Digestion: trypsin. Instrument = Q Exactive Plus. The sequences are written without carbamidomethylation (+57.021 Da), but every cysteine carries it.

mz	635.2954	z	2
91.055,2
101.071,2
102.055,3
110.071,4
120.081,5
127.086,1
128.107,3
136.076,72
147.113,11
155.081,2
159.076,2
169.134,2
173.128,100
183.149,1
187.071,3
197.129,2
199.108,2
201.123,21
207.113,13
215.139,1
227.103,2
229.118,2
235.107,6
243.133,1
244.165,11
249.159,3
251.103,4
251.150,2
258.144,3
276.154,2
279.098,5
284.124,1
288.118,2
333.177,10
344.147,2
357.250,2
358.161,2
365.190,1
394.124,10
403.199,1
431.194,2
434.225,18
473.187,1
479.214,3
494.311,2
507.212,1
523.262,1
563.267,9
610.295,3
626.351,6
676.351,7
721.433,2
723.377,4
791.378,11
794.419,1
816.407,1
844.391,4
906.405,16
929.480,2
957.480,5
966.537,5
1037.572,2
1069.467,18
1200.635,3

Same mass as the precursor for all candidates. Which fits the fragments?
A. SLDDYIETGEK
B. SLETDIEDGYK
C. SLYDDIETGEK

C
The number of matched b and y ions is 8 for A, 3 for B and 11 for C.

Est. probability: 0.99
Assigned peaks: y1 +K (147.113), y2 +E (276.154), y3 +G (333.177), y4 +T (434.225), y5 +E (563.267), y6 +I (676.351), y7 +D (791.378), y8 +D (906.405), y9 +Y (1069.467), b2 +SL (201.123), b4 +YD (479.214), y2-H2O (258.144), a2 (173.128), internal TG (159.076), internal GE (187.071), internal IE-CO (215.139), internal DI (229.118), internal IE (243.133), internal YD-CO (251.103), internal YD (279.098), internal ETG (288.118), internal DDI (344.147), internal DIE (358.161), internal YDD (394.124), internal DDIE (473.187), internal LYDD (507.212), imm. E (102.055), imm. Y (136.076)